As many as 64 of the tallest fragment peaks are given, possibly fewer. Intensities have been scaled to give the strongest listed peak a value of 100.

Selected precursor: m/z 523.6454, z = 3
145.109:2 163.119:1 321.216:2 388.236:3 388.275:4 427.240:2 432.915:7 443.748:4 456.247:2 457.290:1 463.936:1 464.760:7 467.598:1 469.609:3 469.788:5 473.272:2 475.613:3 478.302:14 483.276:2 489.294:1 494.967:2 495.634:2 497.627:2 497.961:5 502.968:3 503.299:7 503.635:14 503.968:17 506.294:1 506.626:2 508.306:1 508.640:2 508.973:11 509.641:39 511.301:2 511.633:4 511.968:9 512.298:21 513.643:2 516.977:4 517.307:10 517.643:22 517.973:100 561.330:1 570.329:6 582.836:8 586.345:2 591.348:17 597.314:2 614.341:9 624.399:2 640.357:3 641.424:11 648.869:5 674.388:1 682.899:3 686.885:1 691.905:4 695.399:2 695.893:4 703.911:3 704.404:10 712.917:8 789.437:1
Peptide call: [+144.1021]-SRPETGRPRPK[+144.1021] [90%]
Elemental formula: C61[13C]6H117N23[15N]2O18; Monoisotopic mass: 1567.9150 Da; Explained intensity: 45%; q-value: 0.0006
Fragment ions:
whole tag: 145.109
y4²⁺: 321.216
b7-NH3²⁺: 456.247
b7²⁺: 464.760
y7-NH3²⁺: 469.788
y7²⁺: 478.302
prec-H2O³⁺: 517.643
prec-NH3³⁺: 517.973
y9-NH3²⁺: 582.836
a4: 586.345
y9²⁺: 591.348
b4-NH3: 597.314
b4: 614.341
y4-NH3: 624.399
y4: 641.424

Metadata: The analysed material came from Homo sapiens. Sample conditions: strain: HCT116; material: cells; health: colorectal cancer; itraq mix: metastatic clone (116, 117) vs non-metastatic parent clone (114, 115). Protease for the digest: trypsin. Measurements were performed with LTQ Orbitrap Velos as the instrument.